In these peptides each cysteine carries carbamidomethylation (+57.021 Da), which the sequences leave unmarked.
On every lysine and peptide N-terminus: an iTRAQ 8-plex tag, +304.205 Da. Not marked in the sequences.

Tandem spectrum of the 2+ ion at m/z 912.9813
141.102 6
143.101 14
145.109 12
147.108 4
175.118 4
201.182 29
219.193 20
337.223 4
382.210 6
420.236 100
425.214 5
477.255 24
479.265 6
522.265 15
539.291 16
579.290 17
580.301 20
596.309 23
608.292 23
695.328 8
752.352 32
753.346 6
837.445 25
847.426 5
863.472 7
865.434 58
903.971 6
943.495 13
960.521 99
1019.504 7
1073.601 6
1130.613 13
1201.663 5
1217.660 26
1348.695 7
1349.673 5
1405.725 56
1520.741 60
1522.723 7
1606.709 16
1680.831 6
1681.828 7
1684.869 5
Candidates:
1. DGMSGLPGPIGPP[Oxidation]GPR (70%)
Peaks accounted for: {"175.118": "y1", "539.291": "y5", "596.309": "y6", "863.472": "y9", "960.521": "y10", "1073.601": "y11", "1130.613": "y12", "1217.660": "y13", "1348.695": "y14", "1405.725": "y15", "420.236": "b1", "477.255": "b2", "608.292": "b3", "695.328": "b4", "752.352": "b5", "865.434": "b6", "1019.504": "b8", "425.214": "y4-NH3", "522.265": "y5-NH3", "579.290": "y6-NH3", "943.495": "y10-NH3", "847.426": "b6-H2O", "580.301": "a3", "837.445": "a6", "903.971": "prec-H2O(2+)"}

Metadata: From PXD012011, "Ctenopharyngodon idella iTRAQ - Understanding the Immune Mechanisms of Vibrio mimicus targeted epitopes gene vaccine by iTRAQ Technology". The sample analysed here came from Ctenopharyngodon idella. The protease used was trypsin. Data were collected on Q Exactive.